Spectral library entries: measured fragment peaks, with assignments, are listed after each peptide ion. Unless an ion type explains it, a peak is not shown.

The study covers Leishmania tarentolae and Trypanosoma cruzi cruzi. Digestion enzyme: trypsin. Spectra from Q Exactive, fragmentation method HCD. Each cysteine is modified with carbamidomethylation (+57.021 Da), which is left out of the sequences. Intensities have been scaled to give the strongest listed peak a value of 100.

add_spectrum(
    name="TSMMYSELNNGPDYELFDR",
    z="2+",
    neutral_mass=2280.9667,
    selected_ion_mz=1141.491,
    masses=np.array([175.119, 189.087, 217.082, 219.080, 251.103, 263.088, 267.115, 290.146, 295.110, 302.117, 320.127, 350.120, 362.135, 380.144, 423.172, 433.158, 437.215, 451.168, 513.182, 550.298, 586.234, 614.232, 679.341, 812.298, 842.405, 957.426, 1054.483, 1111.506, 1208.527, 1225.551, 1322.565, 1339.593, 1435.660, 1452.674, 1564.700, 1581.719, 1651.721, 1668.754, 1831.814]),
    heights=np.array([88, 19, 7, 10, 6, 16, 11, 39, 10, 77, 89, 13, 10, 12, 8, 8, 41, 26, 8, 57, 9, 12, 32, 9, 61, 7, 46, 100, 10, 62, 20, 95, 10, 66, 10, 26, 20, 81, 36]),
    ann=["y1", "b2", "internal-SE", "internal-SM", "internal-YS", "internal-MM", "internal-MY-CO", "y2", "internal-MY", "b3-H2O", "b3", "internal-SMM", "internal-YSE-H2O", "internal-YSE", "a4", "b4-H2O", "y3", "b4", "internal-SMMY", "y4", "a5", "b5", "y5", "b7-H2O", "y6", "y7", "y8", "y9", "y10-NH3", "y10", "y11-NH3", "y11", "y12-NH3", "y12", "y13-NH3", "y13", "y14-NH3", "y14", "y15"]
)
How sure: 0.99

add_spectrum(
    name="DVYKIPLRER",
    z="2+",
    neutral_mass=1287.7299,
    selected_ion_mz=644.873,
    masses=np.array([112.087, 136.076, 175.119, 187.108, 215.103, 378.169, 443.237, 587.360, 619.348, 636.361, 652.384, 653.375, 670.395, 766.463, 783.485, 1114.622]),
    heights=np.array([16, 76, 100, 19, 12, 11, 21, 28, 12, 11, 9, 30, 38, 9, 18, 20]),
    ann=["immonium R-NH3", "immonium Y", "y1", "a2", "b2", "b3", "y3-NH3", "y9(2+)", "b5", "prec-NH3(2+)", "y5-H2O", "y5-NH3", "y5", "y6-NH3", "y6", "b9"]
)
How sure: 0.99

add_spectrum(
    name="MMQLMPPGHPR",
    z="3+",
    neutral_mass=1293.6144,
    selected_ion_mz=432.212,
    masses=np.array([101.071, 104.053, 110.072, 112.087, 175.119, 214.155, 217.137, 235.093, 242.150, 245.132, 255.146, 260.106, 263.089, 272.171, 282.157, 292.140, 330.683, 373.189, 391.147, 409.231, 466.251, 487.206, 563.305, 643.333, 660.358, 791.398, 904.483]),
    heights=np.array([22, 100, 10, 2, 12, 19, 8, 36, 17, 4, 3, 20, 9, 19, 8, 5, 27, 19, 18, 5, 15, 2, 62, 5, 70, 17, 6]),
    ann=["immonium Q", "immonium M", "immonium H", "immonium R-NH3", "y1", "internal-QL-CO", "internal-LM-CO", "a2", "internal-QL", "internal-LM", "y2-NH3", "internal-MQ", "b2", "y2", "y5(2+)", "internal-PGH", "y6(2+)", "internal-MQL", "b3", "y3", "y4", "b4-NH3", "y5", "y6-NH3", "y6", "y7", "y8"]
)
How sure: 0.99

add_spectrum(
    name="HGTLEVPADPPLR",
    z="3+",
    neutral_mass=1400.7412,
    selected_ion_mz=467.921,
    masses=np.array([102.055, 110.071, 141.102, 169.097, 175.119, 195.088, 241.657, 243.133, 269.635, 278.124, 284.124, 296.135, 368.229, 381.223, 383.218, 385.255, 391.207, 401.203, 409.219, 464.297, 465.282, 482.309, 510.269, 520.251, 538.262, 597.335, 609.336, 619.319, 637.331, 668.373, 765.426]),
    heights=np.array([5, 15, 15, 12, 7, 11, 3, 1, 1, 2, 20, 7, 1, 1, 9, 8, 2, 1, 8, 2, 4, 100, 5, 5, 36, 6, 7, 4, 18, 5, 9]),
    ann=["immonium E", "immonium H", "internal-PA-CO", "internal-PA", "y1", "b2", "y4(2+)", "internal-LE", "b5(2+)", "b3-H2O", "internal-PAD", "b3", "y3-NH3", "a4", "y7(2+)", "y3", "b4-H2O", "internal-GTLE", "b4", "y4-H2O", "y4-NH3", "y4", "a5", "b5-H2O", "b5", "y5", "a6", "b6-H2O", "b6", "y6", "y7"]
)
How sure: 0.99